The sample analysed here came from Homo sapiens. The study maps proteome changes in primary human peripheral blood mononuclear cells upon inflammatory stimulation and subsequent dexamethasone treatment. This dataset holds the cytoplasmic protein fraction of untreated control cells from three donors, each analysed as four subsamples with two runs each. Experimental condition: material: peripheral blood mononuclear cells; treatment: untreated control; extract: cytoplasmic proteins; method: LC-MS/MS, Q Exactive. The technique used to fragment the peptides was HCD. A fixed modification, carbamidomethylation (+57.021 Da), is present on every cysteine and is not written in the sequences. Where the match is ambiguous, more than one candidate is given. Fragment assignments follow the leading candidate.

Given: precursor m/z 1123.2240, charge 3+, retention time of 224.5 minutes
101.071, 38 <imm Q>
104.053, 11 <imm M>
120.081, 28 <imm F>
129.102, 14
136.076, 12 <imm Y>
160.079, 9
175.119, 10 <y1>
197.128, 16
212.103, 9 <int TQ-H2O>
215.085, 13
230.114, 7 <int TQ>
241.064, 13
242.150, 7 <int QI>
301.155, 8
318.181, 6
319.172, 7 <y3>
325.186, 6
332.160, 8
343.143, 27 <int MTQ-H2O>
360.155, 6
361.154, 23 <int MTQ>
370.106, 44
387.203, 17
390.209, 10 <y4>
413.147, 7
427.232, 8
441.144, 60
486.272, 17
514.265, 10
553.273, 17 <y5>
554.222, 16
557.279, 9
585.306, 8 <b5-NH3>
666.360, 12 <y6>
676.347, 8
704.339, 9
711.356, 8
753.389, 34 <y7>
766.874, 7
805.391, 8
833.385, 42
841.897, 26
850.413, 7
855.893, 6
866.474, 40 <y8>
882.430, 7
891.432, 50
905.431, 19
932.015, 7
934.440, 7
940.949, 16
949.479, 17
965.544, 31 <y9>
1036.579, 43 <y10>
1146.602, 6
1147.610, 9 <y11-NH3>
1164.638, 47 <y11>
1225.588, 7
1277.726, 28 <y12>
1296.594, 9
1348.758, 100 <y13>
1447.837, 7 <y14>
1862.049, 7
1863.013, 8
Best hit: KMTQIM[Oxidation]FEAFNTPAMYVAIQAVLSLYASGR
Conf.: uncertain
Lower-ranked matches: KMTQIMFEAFNTPAM[Oxidation]YVAIQAVLSLYASGR, outside chance; KM[Oxidation]TQIMFEAFNTPAMYVAIQAVLSLYASGR, outside chance
Taxon: Homo sapiens